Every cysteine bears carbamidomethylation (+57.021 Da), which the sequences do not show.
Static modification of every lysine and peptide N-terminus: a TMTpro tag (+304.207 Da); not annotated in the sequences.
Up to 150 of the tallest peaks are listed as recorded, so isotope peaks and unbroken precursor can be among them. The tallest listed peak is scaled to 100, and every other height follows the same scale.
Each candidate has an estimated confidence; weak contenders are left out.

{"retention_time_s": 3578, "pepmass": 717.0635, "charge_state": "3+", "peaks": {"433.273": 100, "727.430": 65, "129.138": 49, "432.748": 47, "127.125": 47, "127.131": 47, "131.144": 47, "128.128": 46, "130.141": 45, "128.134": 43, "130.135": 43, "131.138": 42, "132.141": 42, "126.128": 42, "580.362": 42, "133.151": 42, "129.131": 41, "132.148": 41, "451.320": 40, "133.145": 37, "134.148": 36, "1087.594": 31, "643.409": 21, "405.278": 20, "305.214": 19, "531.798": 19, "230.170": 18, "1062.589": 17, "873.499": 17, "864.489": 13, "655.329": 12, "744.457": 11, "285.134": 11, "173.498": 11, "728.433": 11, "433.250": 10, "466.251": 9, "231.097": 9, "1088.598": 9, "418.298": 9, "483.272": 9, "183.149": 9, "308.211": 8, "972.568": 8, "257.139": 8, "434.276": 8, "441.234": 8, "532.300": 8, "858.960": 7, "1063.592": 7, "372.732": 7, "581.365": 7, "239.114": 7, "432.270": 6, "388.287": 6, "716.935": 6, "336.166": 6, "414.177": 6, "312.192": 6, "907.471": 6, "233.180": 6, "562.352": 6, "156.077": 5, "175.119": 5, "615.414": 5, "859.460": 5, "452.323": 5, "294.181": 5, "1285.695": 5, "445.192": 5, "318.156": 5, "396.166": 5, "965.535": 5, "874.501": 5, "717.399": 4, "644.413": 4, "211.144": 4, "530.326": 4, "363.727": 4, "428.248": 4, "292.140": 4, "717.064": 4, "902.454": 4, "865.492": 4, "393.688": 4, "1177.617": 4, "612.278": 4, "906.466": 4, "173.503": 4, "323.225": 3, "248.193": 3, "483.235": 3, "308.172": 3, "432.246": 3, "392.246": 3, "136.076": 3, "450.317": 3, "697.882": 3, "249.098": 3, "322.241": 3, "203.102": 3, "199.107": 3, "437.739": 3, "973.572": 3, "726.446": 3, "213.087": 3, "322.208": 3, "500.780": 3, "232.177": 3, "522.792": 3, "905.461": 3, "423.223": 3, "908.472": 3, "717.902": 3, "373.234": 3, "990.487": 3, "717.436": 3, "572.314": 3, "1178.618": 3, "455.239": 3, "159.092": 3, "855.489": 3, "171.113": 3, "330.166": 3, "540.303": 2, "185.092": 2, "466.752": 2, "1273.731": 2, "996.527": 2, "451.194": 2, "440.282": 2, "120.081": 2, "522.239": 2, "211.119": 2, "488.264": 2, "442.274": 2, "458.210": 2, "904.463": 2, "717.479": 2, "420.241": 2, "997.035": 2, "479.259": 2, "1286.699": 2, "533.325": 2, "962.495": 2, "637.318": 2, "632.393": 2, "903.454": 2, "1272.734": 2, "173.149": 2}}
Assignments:
451.32: y1
580.36: y2
727.43: y3
864.49: y4
432.75: y4²⁺
965.54: y5
483.27: y5²⁺
1062.59: y6
531.80: y6²⁺
1177.62: y7
858.96: y12²⁺
433.27: b1
530.33: b2
643.41: b3
744.46: b4
873.50: b5
972.57: b6
1087.59: b7
1285.70: b9
562.35: y2-H2O
522.79: y6-H2O²⁺
726.45: b4-H2O
855.49: b5-H2O
405.28: a1
615.41: a3
717.06: prec³⁺
171.11: internal PT-CO
183.15: internal PI-CO
185.09: internal DP-CO
199.11: internal PT
203.10: internal TE-CO
211.12: internal TH-CO
211.14: internal PI
213.09: internal DP
231.10: internal TE
239.11: internal TH
257.14: internal HF-CO
285.13: internal HF
294.18: internal PIT-H2O
312.19: internal PIT
318.16: internal PTH-H2O
330.17: internal TEV
336.17: internal PTH
396.17: internal HFE-H2O
414.18: internal HFE
441.23: internal PITE
445.19: internal TEVD
451.19: internal DPTH
483.24: internal PTHF
540.30: internal PITEV
612.28: internal PTHFE
655.33: internal PITEVD
120.08: imm. F
305.21: whole tag
126.13: tag reporter
127.13: tag reporter
127.13: tag reporter
128.13: tag reporter
128.13: tag reporter
129.13: tag reporter
129.14: tag reporter
130.14: tag reporter
130.14: tag reporter
131.14: tag reporter
131.14: tag reporter
132.14: tag reporter
132.15: tag reporter
133.15: tag reporter
133.15: tag reporter
134.15: tag reporter
433.25: y4²⁺+i
434.28: b1+i
452.32: y1+i
532.30: y6²⁺+i
581.37: y2+i
644.41: b3+i
717.40: prec³⁺+i
728.43: y3+i
859.46: y12²⁺+i
865.49: y4+i
874.50: b5+i
973.57: b6+i
1063.59: y6+i
1088.60: b7+i
1178.62: y7+i
1286.70: b9+i
Best candidate: QPITEVDPTHFEK 0.99
Mods: only the fixed ones
Monoisotopic mass: 2148.1712 Da
Cleavages seen: 12 of 12
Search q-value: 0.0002
Protein's organism: Rattus norvegicus
Measured neutral mass: 2148.169 Da
Residues whose order the peaks leave open: none

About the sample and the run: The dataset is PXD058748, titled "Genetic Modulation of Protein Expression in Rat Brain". Sample: Rattus norvegicus. Sample details: material: whole brain. Enzymatic digestion was performed using trypsin. Spectra from Orbitrap Fusion, fragmentation method HCD.